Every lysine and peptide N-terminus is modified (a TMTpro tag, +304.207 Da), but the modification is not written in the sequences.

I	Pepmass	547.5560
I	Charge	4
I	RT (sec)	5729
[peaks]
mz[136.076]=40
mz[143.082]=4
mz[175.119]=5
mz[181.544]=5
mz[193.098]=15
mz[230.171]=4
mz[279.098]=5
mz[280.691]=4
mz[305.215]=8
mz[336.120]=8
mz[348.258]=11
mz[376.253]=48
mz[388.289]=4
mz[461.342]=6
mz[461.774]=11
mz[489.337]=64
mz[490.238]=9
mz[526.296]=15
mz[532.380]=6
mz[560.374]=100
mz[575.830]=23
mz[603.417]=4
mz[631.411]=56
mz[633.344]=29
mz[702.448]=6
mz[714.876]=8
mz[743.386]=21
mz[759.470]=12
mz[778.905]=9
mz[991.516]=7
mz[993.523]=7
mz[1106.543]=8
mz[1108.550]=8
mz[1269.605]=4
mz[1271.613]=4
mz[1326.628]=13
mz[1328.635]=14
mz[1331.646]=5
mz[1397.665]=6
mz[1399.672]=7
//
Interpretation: ALAAAGYDVEKNNSR
How sure: 99%
Other possibilities: n/a
Mods: only the fixed ones
Calculated mass: 2186.1941 Da
Error: +0.4 ppm
Matched intensity: 82%
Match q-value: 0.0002
Neutral mass: 2186.195 Da
Order taken from the database: N12-S14
Peak annotations: immonium Y (136.076), int(AA) (143.082), y1 (175.119), int(YD) (279.098), intact tag (305.215), int(GYD) (336.120), a1 (348.258), b1 (376.253), a2 (461.342), y5^2 (461.774), b2 (489.337), y4 (490.238), y6^2 (526.296), a3 (532.380), b3 (560.374), y7^2 (575.830), a4 (603.417), b4 (631.411), y8^2 (633.344), b5 (702.448), y9^2 (714.876), y10^2 (743.386), b6 (759.470), y11^2 (778.905)

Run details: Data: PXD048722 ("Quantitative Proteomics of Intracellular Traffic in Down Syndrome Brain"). Source organism: Mus musculus. Experimental condition: strain: Ts65Dn x B6C3F1 offspring; material: cerebral cortex synaptic fraction; extract: Triton-insoluble synaptic fraction. Digestion of the proteins employed trypsin. Instrument for these spectra: Orbitrap Fusion.